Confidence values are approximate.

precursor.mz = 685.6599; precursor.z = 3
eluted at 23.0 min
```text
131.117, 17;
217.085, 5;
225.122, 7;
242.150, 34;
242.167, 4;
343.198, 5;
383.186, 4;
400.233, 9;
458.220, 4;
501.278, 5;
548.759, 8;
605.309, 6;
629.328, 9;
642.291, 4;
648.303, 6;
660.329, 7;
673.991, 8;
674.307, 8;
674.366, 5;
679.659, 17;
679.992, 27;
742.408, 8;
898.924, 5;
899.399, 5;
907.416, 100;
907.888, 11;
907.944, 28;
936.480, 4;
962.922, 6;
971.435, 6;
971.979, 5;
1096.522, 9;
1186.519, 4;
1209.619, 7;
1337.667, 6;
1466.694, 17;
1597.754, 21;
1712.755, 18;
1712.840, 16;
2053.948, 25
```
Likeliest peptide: LQTDMEQLC[Carbamidomethyl]GHLQTPQR (prob. 99%)
PTMs: carbamidomethylation on C9; Calculated mass: 2053.9673 Da; Matched intensity: 68%; Bond coverage: 13 of 16; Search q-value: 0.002; Order not fixed by the main ion series: G10-H11, P15-R17
Peaks accounted for:
225.122: b2-NH3+
242.150: b2+
343.198: b3+
400.233: y3+
458.220: b4+
501.278: y4+
548.759: y9++
605.309: y10++
629.328: y5+
660.329: y11-H2O++
679.659: precursor-H2O+++
679.992: precursor-NH3+++
742.408: y6+
907.416: y15++
936.480: y8+
962.922: y16-NH3++
971.435: y16++
1096.522: y9+
1209.619: y10+
1337.667: y11+
1466.694: y12+
1597.754: y13+
1712.755: y14+

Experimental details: The sample was taken from Opisthorchis viverrini. Recorded for this sample: material: 120k extracellular vesicles from adult worm excretory/secretory products; medium: RPMI 1640 with 1% glucose; fraction: gel slice 1. The peptides come from proteins digested with trypsin. Tandem mass spectra were obtained on TripleTOF 6600.